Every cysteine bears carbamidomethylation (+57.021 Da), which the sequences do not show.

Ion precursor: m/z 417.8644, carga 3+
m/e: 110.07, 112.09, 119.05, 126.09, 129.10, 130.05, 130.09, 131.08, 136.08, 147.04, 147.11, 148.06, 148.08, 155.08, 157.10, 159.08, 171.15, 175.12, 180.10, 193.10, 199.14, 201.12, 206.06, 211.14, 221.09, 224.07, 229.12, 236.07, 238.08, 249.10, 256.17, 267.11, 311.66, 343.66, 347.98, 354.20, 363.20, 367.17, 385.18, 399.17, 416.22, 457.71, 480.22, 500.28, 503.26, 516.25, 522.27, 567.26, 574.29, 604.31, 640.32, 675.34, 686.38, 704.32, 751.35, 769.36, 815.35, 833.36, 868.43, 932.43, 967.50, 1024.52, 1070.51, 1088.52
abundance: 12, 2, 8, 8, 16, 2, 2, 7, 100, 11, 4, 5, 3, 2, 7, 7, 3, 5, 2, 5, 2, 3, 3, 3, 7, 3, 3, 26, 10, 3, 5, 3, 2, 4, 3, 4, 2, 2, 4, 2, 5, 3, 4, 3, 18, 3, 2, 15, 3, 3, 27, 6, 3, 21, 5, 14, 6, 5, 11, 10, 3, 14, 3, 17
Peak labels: y1 175.12 | y4 480.22 | y5 567.26 | y6 704.32 | y7 833.36 | y8 932.43 | y9++ 516.25 | y10 1088.52 | b2 221.09 | y4-CH4SO 416.22 | y5-CH4SO 503.26 | y6-CH4SO 640.32 | y6-H2O++ 343.66 | y7-CH4SO 769.36 | y7-H2O 815.35 | y8-CH4SO 868.43 | y8-H2O++ 457.71 | y9-CH4SO 967.50 | y10-CH4SO 1024.52 | y10-H2O 1070.51 | a2 193.10 | internal GV-CO 129.10 | internal GT-CO 131.08 | internal GV 157.10 | internal GT 159.08 | internal VV-CO 171.15 | internal VV 199.14 | internal VE-CO 201.12 | internal VE 229.12 | internal EH-H2O 249.10 | internal GVV 256.17 | internal EH 267.11 | imm(H) 110.07 | imm(R-NH3) 112.09 | imm(Y) 136.08
Candidate peptides:
1. YGVVEHSGTM[+15.9949]R - confident
Modified residues: oxidation on M10; Elemental formula: C52H82N16O18S; Theoretical neutral mass: 1250.5714 Da; Share of listed intensity explained: 74%; Backbone bonds with an ion: 8 of 10; Source protein: Ubiquitin carboxyl-terminal hydrolase 16 (USP16, Q9Y5T5); Residues: 745-755; Measured neutral mass: 1250.571 Da; Cleavage: one end was not made by the enzyme; Residues whose order the peaks leave open: G8-M10

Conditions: Taxonomy: Homo sapiens. Sample details: strain: HEK293T; material: cell lysate pulldown; extract: neutravidin affinity pulldown. Digestion protease: trypsin. The data come from Orbitrap Exploris 480. Fragment m/z values are singly charged equivalents where a charge could be assigned, and as recorded otherwise.